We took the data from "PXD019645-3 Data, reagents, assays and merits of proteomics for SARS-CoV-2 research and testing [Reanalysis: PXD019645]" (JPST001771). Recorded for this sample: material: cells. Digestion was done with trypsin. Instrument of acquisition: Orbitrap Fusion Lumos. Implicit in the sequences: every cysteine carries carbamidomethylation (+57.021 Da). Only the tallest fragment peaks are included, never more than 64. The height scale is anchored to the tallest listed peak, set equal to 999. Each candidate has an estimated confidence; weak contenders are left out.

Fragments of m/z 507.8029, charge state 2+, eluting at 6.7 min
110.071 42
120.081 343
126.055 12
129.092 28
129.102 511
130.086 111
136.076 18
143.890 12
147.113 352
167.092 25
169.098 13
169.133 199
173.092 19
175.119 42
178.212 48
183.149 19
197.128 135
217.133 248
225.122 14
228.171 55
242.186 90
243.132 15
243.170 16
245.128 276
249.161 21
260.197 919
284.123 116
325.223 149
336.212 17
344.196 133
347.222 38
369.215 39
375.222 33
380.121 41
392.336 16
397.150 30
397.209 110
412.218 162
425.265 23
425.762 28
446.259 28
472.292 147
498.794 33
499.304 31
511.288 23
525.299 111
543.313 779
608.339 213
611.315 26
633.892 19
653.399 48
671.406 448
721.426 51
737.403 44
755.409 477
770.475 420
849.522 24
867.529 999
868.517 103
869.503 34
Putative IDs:
#1 FPVKPADLK: 99%
Elemental formula: C49H79N11O12; Calculated mass: 1013.5910 Da; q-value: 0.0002; Measured neutral mass: 1013.591 Da; Order not fixed by the main ion series: none
Fragment annotation:
110.071 42 ?
120.081 343 immonium F
126.055 12 ?
129.092 28 ?
129.102 511 y_1-H2O
130.086 111 y_1-NH3
136.076 18 ?
143.890 12 ?
147.113 352 y_1
167.092 25 ?
169.098 13 int PA
169.133 199 int PV-CO
173.092 19 ?
175.119 42 ?
178.212 48 ?
183.149 19 ?
197.128 135 int PV
217.133 248 a_2
225.122 14 ?
228.171 55 int VK
242.186 90 y_2-H2O
243.132 15 ?
243.170 16 y_2-NH3
245.128 276 b_2
249.161 21 ?
260.197 919 y_2
284.123 116 int PAD
325.223 149 int PVK
336.212 17 ?
344.196 133 b_3
347.222 38 ?
369.215 39 ?
375.222 33 y_3
380.121 41 ?
392.336 16 ?
397.150 30 ?
397.209 110 int PADL
412.218 162 int KPAD
425.265 23 y_8-H2O 2+
425.762 28 ?
446.259 28 y_4
472.292 147 b_4
498.794 33 parent-H2O 2+
499.304 31 ?
511.288 23 ?
525.299 111 y_5-H2O
543.313 779 y_5
608.339 213 int PVKPAD
611.315 26 ?
633.892 19 ?
653.399 48 y_6-H2O
671.406 448 y_6
721.426 51 ?
737.403 44 b_7-H2O
755.409 477 b_7
770.475 420 y_7
849.522 24 y_8-H2O
867.529 999 y_8
868.517 103 ?
869.503 34 ?